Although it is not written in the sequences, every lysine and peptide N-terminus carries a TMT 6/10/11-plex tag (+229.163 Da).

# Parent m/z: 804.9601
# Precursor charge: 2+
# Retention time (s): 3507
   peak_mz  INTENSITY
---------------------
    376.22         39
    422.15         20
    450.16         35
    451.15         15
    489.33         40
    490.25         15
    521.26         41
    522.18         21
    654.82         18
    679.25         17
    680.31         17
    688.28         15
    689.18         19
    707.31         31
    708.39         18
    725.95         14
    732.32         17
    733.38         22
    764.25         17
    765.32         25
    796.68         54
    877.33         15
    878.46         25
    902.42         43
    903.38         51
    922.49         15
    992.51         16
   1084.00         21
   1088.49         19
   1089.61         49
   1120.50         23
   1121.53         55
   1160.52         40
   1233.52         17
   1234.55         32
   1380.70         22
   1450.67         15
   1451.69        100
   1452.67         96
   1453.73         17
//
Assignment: GYAWGLNELK (very strong)
Modified residues: only the fixed ones | Chemical formula: C70[13C]8H119N15[15N]2O19 | Theoretical neutral mass: 1607.9077 Da | Precursor error: -1.3 ppm | Matched intensity: 36% | Bond coverage: 7 of 9 | Protein: Mannosyl-oligosaccharide 1,2-alpha-mannosidase IA (MAN1A1, P33908) | Measured neutral mass: 1607.906 Da
Fragment ions: 376.22 is y1, 422.15 is a2, 450.16 is b2, 489.33 is y2, 490.25 is y2 isotope, 521.26 is b3, 679.25 is a4, 689.18 is b4-H2O, 707.31 is b4, 708.39 is b4 isotope, 732.32 is y4, 764.25 is b5, 877.33 is b6, 902.42 is y6, 1088.49 is y7, 1120.50 is b8, 1233.52 is b9

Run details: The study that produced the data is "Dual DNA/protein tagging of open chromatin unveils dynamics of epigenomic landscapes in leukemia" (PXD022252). The sample was taken from Homo sapiens. The sample: material: nuclear lysate; extract: streptavidin enrichment of biotin-tagged chromatin proteins. The enzyme used for digestion was trypsin. Mass spectrometer LTQ Orbitrap, fragmentation CID. Fragments were measured at unit resolution, so match them within 0.5 m/z.